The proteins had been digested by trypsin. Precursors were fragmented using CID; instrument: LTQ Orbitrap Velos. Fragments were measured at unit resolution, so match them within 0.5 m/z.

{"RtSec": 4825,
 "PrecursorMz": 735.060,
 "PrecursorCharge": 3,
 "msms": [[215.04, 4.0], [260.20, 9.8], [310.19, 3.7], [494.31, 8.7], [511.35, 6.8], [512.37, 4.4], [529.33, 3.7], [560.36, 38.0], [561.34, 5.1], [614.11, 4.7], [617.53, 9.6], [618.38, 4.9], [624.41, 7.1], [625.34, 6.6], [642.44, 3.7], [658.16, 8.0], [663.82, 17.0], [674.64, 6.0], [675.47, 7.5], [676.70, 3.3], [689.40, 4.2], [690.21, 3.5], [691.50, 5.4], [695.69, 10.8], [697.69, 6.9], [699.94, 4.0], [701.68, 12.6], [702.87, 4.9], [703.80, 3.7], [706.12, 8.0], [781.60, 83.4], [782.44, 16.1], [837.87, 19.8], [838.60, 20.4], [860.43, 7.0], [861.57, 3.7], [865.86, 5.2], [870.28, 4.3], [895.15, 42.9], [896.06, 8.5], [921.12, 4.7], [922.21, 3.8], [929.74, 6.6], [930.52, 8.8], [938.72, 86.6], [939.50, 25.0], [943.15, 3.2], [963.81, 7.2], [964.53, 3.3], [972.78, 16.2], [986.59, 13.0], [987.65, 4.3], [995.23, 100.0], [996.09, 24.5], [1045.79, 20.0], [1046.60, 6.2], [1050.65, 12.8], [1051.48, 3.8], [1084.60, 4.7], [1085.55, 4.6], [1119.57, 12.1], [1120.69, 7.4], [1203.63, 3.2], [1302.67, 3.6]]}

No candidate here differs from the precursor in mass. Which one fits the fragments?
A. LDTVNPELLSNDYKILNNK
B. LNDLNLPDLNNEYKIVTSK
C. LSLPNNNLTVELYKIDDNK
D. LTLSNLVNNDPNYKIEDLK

(D)

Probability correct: 99%
Peak labels:
m/z 215.04: b2+
m/z 260.20: y2+
m/z 310.19: b3-H2O+
m/z 511.35: b5-H2O+
m/z 529.33: b5+
m/z 560.36: y9++
m/z 617.53: y5+
m/z 618.38: y5+ iso1
m/z 624.41: b6-H2O+
m/z 642.44: b6+
m/z 663.82: y17+++
m/z 781.60: y13++
m/z 837.87: y14++
m/z 895.15: y15++
m/z 938.72: y16++
m/z 972.78: b17++
m/z 995.23: y17++
m/z 1045.79: y18++
m/z 1084.60: b10+
m/z 1119.57: y9+
m/z 1120.69: y9+ iso1